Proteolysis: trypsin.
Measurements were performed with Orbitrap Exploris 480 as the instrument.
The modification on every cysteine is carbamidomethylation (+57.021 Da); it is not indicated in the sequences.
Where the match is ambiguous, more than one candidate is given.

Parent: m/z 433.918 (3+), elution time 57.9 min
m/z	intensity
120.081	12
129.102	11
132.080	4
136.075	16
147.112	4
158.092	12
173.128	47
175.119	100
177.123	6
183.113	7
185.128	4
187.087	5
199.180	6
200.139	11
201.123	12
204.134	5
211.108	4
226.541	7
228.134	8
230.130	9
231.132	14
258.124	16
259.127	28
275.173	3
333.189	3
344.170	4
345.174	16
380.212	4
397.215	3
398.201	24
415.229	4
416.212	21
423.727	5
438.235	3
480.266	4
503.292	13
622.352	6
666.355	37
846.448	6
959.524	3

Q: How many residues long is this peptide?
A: 12 amino acid residues.

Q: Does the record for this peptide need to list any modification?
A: No modifications to list.

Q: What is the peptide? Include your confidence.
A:
#1 LNILSHALYAGK | high

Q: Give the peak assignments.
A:
129.102 y1-H2O
136.075 imm. Y
147.112 y1
200.139 a2
204.134 y2
211.108 b2-NH3
228.134 b2
275.173 y3
380.212 y7++
423.727 y8++
438.235 y4
480.266 y9++
622.352 y6
846.448 y8
959.524 y9